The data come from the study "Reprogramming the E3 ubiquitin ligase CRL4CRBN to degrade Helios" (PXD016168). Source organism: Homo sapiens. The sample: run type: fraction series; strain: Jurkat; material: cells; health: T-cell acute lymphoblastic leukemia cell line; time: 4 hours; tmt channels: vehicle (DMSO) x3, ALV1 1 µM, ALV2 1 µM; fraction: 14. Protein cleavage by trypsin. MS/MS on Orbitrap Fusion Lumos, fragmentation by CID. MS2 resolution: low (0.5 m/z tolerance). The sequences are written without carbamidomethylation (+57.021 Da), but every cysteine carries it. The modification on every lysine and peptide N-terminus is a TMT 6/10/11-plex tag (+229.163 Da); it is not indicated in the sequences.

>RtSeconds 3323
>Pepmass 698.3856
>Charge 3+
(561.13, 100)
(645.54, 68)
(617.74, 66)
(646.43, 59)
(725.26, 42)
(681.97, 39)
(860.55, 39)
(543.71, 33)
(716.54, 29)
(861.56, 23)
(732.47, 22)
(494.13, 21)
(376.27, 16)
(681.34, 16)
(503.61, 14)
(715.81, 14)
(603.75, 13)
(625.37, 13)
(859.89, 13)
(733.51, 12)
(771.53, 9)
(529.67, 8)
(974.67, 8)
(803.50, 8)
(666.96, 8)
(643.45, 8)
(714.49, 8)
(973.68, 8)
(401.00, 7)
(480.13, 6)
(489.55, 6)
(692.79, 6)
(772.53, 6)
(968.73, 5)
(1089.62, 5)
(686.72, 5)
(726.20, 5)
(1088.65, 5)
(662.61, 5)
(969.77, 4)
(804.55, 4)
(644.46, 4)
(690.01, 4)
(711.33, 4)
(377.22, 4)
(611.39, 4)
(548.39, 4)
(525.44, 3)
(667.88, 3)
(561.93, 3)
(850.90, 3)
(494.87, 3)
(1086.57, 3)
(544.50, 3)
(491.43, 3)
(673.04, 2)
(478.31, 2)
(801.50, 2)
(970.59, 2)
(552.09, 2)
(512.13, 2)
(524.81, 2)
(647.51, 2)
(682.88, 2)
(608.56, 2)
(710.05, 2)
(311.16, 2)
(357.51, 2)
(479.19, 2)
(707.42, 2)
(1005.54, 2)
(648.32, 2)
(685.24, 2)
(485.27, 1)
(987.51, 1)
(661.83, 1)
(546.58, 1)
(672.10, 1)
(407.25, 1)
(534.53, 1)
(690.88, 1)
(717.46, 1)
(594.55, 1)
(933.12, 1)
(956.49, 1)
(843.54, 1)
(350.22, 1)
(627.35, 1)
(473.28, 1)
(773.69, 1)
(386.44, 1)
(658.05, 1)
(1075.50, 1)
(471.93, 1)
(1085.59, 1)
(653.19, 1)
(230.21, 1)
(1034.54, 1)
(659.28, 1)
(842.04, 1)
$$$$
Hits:
#1 GVSAVAGPHDIGASPGDK 0.99
Formula: C85[13C]8H151N23[15N]2O29; Calculated monoisotopic mass: 2092.1319 Da; Error: +1.5 ppm; Matched intensity: 56%; Cleavages seen: 11 of 17; Protein's organism: Homo sapiens
Fragment matches: 376.27 (y1), 377.22 (y1+i), 491.43 (y2), 503.61 (b9^2), 548.39 (y3), 561.13 (b10^2), 617.74 (b11^2), 625.37 (b5-18), 643.45 (b5), 644.46 (b5+i), 645.54 (y4), 681.34 (b13^2 or y12-18^2), 725.26 (b14^2), 732.47 (y5), 733.51 (y5+i), 771.53 (b7), 772.53 (b7+i), 803.50 (y6), 804.55 (y6+i), 859.89 (b17^2), 860.55 (y7), 861.56 (y7+i), 973.68 (y8), 1088.65 (y9)